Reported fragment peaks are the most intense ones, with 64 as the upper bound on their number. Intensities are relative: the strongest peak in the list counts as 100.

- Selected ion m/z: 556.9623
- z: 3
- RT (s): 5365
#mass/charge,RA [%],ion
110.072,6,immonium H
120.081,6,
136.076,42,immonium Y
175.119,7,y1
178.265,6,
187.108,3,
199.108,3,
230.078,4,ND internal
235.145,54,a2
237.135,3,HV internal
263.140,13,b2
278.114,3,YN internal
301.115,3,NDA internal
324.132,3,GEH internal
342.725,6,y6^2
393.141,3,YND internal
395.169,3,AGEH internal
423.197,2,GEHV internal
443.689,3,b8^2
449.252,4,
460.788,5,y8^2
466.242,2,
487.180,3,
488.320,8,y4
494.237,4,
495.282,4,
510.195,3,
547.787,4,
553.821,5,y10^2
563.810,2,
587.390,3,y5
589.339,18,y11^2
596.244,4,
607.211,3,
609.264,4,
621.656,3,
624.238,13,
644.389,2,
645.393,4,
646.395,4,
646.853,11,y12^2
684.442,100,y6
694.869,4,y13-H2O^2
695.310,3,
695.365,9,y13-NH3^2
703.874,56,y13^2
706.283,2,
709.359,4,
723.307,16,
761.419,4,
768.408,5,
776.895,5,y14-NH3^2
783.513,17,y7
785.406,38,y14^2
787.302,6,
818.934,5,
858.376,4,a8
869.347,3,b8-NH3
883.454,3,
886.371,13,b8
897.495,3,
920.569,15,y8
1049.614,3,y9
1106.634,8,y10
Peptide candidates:
#1 VYNDAGEHVPVTVLR (0.99)
Modified residues: none | Molecular formula: C74H117N21O23 | Theoretical neutral mass: 1667.8631 Da | Precursor error: +1.2 ppm | Bonds covered: 12 of 14 | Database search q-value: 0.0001 | Protein: Large ribosomal subunit protein uL3 (rplC, Q2K9L6) | Residues: 15-29 | Observed mass: 1667.865 Da

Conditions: The sample derives from Rhizobium etli CFN 42. Experimental condition: strain: CFN42; material: free-living cells; setting: free-living culture; time: 6 h growth; medium: minimal medium with ammonium chloride and succinate. Proteolysis: trypsin. The measurements used LTQ as the mass spectrometer and HCD for fragmentation.